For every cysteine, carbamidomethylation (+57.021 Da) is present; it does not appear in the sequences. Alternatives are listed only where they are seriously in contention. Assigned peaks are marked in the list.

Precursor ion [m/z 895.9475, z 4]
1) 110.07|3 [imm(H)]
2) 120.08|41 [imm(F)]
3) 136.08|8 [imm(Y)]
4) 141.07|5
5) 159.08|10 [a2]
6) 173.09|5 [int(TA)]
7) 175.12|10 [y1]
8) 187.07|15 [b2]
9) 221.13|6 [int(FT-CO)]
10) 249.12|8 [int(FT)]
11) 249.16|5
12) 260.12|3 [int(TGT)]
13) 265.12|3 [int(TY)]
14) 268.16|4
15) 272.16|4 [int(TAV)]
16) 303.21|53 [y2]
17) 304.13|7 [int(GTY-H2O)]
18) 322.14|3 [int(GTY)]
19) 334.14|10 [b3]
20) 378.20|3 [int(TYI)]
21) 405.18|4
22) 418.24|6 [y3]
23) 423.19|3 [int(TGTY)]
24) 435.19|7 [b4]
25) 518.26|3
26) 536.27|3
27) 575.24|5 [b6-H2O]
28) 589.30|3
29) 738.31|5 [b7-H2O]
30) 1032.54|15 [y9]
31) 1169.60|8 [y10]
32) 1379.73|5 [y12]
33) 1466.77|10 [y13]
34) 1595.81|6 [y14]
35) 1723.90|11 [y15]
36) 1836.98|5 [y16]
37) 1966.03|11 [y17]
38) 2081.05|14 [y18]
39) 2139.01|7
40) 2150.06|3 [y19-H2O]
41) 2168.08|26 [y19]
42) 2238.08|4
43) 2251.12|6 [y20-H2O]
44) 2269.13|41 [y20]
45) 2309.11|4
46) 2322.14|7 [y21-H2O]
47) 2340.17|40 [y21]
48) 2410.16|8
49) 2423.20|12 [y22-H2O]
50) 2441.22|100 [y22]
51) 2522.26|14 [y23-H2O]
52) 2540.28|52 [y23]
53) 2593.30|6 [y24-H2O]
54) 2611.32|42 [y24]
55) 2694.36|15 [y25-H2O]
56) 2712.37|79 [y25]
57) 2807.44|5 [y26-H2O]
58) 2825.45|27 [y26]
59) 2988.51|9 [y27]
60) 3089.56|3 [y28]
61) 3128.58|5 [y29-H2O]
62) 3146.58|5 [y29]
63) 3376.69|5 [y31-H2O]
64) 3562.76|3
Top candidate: GEFTGTYITAVTATSN[Deamidated]EIKESPLHGTQNTIN[Deamidated]KR - 95%
Modifications: deamidation on N16 and deamidation on N31 | Molecular formula: C154H246N42O56 | Calculated mass: 3579.7693 Da | Bond coverage: 25 of 32 | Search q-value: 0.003 | Protein: Avidin (AVD, P02701) | Position in protein: 51-83 | Organism: Gallus gallus | Order taken from the database: G1-E2, P22-L23, G25-I30

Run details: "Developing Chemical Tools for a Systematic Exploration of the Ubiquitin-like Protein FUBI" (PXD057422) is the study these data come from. Derived from Homo sapiens. Proteolytic enzyme: trypsin. Instrument | Orbitrap Exploris 480. Note that fragments of known charge are reported as if singly charged.